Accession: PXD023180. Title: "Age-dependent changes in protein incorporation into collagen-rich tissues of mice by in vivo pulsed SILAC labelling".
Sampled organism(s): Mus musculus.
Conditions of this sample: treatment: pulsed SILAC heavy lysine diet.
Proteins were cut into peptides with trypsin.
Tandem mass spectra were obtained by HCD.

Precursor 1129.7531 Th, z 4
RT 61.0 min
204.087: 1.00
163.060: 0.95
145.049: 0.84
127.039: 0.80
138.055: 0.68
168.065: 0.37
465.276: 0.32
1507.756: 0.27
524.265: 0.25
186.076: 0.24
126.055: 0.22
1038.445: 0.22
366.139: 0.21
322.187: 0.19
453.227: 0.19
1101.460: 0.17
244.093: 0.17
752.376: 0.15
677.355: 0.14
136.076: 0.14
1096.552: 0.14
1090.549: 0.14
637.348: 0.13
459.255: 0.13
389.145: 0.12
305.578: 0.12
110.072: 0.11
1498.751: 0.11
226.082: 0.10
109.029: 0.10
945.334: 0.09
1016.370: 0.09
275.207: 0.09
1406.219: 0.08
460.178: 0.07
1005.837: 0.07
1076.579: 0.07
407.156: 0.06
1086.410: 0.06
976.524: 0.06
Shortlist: unassigned